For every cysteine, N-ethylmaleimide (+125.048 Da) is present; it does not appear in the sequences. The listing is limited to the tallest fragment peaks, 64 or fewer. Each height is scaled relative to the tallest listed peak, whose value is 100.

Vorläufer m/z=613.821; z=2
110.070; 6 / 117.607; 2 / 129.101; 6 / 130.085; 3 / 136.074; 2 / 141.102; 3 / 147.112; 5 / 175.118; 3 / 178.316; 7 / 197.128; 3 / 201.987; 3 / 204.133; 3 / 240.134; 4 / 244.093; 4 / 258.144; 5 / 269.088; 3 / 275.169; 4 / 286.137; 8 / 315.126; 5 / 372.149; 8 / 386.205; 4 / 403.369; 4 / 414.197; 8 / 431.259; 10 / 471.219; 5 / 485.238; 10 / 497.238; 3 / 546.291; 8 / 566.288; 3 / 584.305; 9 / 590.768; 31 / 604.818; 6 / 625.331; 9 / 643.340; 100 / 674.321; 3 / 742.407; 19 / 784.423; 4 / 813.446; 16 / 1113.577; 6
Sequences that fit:
#1 LGDQAVPN(+0.98)GVQK (high)
Mods: deamidation on N8
Cleavages seen: 8 of 11
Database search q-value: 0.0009
Order not fixed by the main ion series: L1-D3, G9-V10
Explained peaks:
643.340,y6
742.407,y7
813.446,y8
431.259,y4
485.238,b5
584.305,b6
286.137,b3
414.197,b4
546.291,y5
372.149,internal GDQA
129.101,y1-H2O
604.818,precursor-H2O^2
147.112,y1
258.144,a3
244.093,internal DQ
275.169,y2
386.205,a4
497.238,internal PN(+0.98)GVQ
566.288,b6-H2O
130.085,y1-NH3
197.128,internal VP

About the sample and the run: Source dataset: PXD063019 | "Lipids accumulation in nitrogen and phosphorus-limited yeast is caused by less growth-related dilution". The study covers Yarrowia lipolytica and Rhodotorula toruloides. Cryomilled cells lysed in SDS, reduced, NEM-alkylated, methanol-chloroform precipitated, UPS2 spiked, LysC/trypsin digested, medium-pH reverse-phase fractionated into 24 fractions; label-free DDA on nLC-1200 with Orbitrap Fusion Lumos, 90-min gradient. Sample details: strain: IFO0880; material: cells; method: label-free data-dependent acquisition, Orbitrap Fusion Lumos. Proteolysis: trypsin. Note that fragmentation was by HCD.